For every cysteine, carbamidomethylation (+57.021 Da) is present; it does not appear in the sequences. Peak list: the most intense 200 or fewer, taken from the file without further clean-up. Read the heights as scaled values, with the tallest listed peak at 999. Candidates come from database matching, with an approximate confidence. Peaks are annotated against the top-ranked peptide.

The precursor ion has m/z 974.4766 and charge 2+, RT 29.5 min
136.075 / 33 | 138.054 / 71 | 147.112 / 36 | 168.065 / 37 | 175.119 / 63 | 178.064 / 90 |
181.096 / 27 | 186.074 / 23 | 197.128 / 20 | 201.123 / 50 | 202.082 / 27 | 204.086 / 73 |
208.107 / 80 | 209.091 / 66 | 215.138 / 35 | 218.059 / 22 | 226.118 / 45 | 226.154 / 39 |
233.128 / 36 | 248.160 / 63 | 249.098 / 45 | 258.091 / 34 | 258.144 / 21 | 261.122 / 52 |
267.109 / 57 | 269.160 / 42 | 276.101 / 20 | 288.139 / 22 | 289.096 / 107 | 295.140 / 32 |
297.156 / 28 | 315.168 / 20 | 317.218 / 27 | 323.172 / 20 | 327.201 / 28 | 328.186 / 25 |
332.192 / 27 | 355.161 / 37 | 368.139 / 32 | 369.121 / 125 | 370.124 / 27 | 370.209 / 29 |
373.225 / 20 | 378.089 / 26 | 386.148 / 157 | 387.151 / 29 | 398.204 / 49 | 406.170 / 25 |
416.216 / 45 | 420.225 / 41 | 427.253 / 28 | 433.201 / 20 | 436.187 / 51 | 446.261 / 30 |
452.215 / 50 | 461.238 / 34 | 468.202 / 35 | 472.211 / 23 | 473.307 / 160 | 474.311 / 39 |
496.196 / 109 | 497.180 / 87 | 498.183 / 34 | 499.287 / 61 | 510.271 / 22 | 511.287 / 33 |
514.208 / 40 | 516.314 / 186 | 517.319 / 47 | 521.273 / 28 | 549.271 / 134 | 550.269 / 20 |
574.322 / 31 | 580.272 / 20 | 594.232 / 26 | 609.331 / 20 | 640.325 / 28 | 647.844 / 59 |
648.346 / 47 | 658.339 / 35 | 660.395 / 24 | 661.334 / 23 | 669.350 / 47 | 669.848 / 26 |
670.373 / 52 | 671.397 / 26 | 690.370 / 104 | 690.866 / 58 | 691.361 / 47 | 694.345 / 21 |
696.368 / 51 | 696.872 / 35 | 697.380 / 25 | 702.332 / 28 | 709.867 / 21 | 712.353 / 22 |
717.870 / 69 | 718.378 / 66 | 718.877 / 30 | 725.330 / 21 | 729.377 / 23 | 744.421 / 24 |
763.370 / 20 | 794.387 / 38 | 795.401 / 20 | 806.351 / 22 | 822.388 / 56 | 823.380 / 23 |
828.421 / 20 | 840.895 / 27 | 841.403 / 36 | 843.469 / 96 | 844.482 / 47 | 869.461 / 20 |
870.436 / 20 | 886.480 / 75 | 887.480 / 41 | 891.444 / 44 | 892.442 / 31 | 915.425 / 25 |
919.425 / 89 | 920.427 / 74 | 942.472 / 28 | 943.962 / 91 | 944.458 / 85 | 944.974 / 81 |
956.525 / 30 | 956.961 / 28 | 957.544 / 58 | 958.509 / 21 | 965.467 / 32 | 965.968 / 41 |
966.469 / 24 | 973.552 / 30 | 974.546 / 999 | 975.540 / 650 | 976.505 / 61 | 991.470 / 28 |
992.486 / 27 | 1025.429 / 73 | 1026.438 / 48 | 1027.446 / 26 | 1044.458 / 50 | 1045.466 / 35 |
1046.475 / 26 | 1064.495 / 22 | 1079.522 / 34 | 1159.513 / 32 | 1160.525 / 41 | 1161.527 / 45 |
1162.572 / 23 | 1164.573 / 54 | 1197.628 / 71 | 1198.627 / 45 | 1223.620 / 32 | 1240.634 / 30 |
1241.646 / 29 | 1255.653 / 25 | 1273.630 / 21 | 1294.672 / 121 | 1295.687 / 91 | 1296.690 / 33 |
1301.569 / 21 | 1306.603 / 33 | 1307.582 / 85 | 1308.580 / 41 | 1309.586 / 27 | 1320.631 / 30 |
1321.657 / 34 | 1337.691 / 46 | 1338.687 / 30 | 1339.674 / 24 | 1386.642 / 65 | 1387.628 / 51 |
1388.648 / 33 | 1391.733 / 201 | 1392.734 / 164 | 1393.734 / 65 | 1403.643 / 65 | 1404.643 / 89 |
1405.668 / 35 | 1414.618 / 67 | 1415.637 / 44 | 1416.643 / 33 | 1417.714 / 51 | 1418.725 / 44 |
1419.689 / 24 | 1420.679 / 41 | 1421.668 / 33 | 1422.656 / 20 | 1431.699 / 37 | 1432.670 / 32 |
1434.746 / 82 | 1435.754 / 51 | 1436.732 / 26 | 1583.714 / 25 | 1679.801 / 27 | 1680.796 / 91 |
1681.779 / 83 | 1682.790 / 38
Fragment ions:
147.112	y1
248.160	y2
516.314	y4
886.480	y7
1240.634	y10
1337.691	y11
669.350	y11 2+
1434.746	y12
717.870	y12 2+
226.118	b2
386.148	b3
514.208	b4
1159.513	b10
499.287	y4-NH3
869.461	y7-NH3
1223.620	y10-NH3
1417.714	y12-NH3
208.107	b2-H2O
209.091	b2-NH3
368.139	b3-H2O
369.121	b3-NH3
496.196	b4-H2O
497.180	b4-NH3
594.232	b5-NH3
1044.458	b9-H2O
1414.618	b12-H2O
965.467	precursor-H2O 2+
965.968	precursor-NH3 2+
323.172	QPP internal
355.161	PQE internal
370.209	PK[Carbamyl]T internal
420.225	QPPP internal
452.215	PPQE internal
725.330	PQEPCI internal
370.124	b3-NH3 isotope
387.151	b3 isotope
498.183	b4-NH3 isotope
517.319	y4 isotope
669.848	y11 2+ isotope
887.480	y7 isotope
966.469	precursor-NH3 2+ isotope
1045.466	b9-H2O isotope
1046.475	b9-H2O 2nd isotope
1160.525	b10 isotope
1161.527	b10 2nd isotope
1241.646	y10 isotope
1338.687	y11 isotope
1418.725	y12-NH3 isotope
1435.754	y12 isotope
Peptide call: QPCQPPPQEPCIPK[Carbamyl]TK - high
Modified residues: carbamylation on K14
Molecular formula: C83H134N24O26S2
Residues the ladder does not order: Q1-P2, P7-E9, C11-I12, P13-K14

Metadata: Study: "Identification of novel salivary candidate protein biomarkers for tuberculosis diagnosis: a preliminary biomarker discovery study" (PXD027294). In terms of species, the sample is from Homo sapiens. The protease used was trypsin. Spectra from Q Exactive, fragmentation method HCD.